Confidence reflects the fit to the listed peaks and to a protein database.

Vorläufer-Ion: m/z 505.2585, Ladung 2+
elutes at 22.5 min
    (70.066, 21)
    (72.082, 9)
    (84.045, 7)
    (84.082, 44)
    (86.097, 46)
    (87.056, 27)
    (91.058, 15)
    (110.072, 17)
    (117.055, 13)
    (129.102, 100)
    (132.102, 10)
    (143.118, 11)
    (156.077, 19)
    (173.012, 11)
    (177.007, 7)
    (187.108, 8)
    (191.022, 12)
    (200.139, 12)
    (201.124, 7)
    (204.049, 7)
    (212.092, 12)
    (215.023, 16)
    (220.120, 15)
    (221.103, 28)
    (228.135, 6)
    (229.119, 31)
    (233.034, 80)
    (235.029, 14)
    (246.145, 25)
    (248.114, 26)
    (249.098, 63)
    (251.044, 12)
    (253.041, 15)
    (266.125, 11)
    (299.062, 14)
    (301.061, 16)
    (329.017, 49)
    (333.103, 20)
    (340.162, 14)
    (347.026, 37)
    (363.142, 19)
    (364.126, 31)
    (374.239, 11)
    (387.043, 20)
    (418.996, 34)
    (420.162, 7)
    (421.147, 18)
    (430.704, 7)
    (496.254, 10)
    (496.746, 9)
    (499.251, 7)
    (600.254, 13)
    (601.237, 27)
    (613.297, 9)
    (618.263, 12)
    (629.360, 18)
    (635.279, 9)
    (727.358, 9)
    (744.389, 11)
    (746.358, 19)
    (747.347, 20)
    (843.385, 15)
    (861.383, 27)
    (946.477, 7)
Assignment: QHDGPTKNL
Estimated probability: 99%
Calculated monoisotopic mass: 1008.4989 Da
Precursor mass error: +3.6 ppm
Cleavages seen: 5 of 8
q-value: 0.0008
From protein: Kinesin-associated protein 3 (KIFAP3, Q92845)
Protein's organism: Homo sapiens
Precursor neutral mass: 1008.502 Da
Peak assignments:
| m/z | ion |
|---|---|
| 70.066 | immonium P |
| 84.045 | immonium Q-NH3 |
| 84.082 | immonium K-NH3 |
| 86.097 | immonium L/I |
| 87.056 | immonium N |
| 110.072 | immonium H |
| 132.102 | y(1) |
| 228.135 | y(2)-H2O |
| 229.119 | y(2)-NH3 |
| 246.145 | y(2) |
| 248.114 | b(2)-H2O |
| 249.098 | b(2)-NH3 |
| 266.125 | b(2) |
| 363.142 | b(3)-H2O |
| 364.126 | b(3)-NH3 |
| 374.239 | y(3) |
| 420.162 | b(4)-H2O |
| 421.147 | b(4)-NH3 |
| 430.704 | b(8)-H2O++ |
| 496.254 | parent-H2O++ |
| 496.746 | parent-NH3++ |
| 618.263 | b(6)-H2O |
| 629.360 | y(6) |
| 727.358 | y(7)-NH3 |
| 744.389 | y(7) |
| 746.358 | b(7)-H2O |
| 747.347 | b(7)-NH3 |
| 861.383 | b(8)-NH3 |

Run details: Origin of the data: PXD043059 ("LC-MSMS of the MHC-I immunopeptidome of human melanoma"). Sample origin: Homo sapiens. Experimental condition: extract: MHC class I immunoprecipitated peptides. Peptides analyzed as is, no protease digest. The instrument was orbitrap.